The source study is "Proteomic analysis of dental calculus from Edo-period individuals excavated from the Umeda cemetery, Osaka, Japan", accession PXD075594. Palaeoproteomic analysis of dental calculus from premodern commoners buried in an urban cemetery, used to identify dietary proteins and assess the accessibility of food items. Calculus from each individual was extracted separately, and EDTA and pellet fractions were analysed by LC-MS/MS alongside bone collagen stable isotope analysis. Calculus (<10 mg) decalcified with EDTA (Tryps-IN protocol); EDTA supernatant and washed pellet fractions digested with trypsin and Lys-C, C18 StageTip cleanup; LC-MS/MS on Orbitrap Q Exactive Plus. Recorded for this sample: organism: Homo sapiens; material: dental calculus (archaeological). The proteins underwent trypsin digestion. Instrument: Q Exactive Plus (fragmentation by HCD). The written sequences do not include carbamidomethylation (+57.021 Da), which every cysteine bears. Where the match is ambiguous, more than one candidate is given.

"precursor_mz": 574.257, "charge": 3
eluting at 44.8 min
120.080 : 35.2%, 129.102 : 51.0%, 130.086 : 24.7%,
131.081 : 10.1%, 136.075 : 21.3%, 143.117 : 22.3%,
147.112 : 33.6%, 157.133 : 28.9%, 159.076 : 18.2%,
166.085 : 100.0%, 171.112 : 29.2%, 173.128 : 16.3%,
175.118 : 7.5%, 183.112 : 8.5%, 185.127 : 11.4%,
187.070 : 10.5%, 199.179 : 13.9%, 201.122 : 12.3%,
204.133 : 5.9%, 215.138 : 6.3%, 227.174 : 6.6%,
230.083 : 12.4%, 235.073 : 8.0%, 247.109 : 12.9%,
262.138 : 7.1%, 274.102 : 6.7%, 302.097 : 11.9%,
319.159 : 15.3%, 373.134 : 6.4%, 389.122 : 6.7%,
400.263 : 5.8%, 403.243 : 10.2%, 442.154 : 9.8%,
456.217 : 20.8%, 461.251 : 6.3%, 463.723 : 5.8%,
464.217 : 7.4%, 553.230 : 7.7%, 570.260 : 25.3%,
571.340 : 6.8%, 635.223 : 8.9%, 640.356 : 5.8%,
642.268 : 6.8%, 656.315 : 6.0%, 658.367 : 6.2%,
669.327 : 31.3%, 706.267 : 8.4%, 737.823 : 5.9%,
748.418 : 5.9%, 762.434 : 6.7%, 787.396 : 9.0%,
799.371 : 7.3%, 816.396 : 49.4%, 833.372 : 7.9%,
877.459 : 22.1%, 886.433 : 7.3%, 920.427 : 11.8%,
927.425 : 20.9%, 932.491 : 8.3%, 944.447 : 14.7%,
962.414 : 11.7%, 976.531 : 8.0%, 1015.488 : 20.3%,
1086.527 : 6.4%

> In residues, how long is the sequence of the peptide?
Residues: 16.

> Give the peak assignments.
y1 +K = 147.11, y2 +D = 262.14, y3 +G = 319.16, y4 +H = 456.22, y5 +N = 570.26, y6 +V = 669.33, y7 +F = 816.40, y8 +Q = 944.45, y9 +A = 1015.49, y10 +A = 1086.53, y14++ = 737.82, b2 +VM(ox) = 247.11, b7 = 706.27, y1-H2O = 129.10, y1-NH3 = 130.09, y5-NH3 = 553.23, y7-NH3 = 799.37, y8-NH3 = 927.43, y8-H2O++ = 463.72, y8-NH3++ = 464.22, b2-CH4SO = 183.11, b7-CH4SO = 642.27, internal SAD = 274.10, internal ADD = 302.10, internal ADDA = 373.13, imm F = 120.08

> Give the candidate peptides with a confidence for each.
VM(ox)SADDAAQFVNHGDK [high, 99%]

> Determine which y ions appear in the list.
y1, y2, y3, y4, y5, y6, y7, y8, y9, y10 and y14.

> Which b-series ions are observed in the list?
b2 and b7.

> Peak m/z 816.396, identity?
At m/z 816.396 the ion is y7, which denotes the last 7 residues (FVNHGDK), charge 1+.

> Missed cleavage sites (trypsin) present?
The peptide contains none.